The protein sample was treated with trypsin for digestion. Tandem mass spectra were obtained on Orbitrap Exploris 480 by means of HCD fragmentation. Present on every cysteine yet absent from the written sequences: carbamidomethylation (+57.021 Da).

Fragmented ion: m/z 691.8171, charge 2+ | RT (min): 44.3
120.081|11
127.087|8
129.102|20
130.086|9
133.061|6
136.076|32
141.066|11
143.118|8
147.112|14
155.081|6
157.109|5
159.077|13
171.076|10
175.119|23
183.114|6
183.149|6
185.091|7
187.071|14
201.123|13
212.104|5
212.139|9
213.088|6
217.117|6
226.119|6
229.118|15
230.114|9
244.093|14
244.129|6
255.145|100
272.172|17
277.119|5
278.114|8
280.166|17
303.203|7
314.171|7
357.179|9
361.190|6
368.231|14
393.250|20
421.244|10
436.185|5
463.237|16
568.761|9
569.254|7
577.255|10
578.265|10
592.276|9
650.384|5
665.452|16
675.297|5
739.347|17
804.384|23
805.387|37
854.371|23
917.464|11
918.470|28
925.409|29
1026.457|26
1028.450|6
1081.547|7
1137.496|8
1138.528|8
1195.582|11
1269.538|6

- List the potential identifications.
  LDQTADFECGVK
Confidence: high

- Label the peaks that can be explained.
  120.081 imm F | 129.102 y1-H2O | 130.086 y1-NH3 | 147.112 y1 | 201.123 a2 | 229.118 b2 | 303.203 y3 | 357.179 b3 | 463.237 y4 | 568.761 y10-H2O++ | 592.276 y5 | 739.347 y6 | 854.371 y7 | 925.409 y8 | 1026.457 y9 | 1137.496 y10-NH3 | 1269.538 y11
Likely interfering peptide: GEGGYLLNSEGER, 2+, precursor 690.82. Ions: 175.119 y1 | 187.071 b2 | 244.093 b3 | 577.255 y5 | 804.384 b8 | 917.464 y8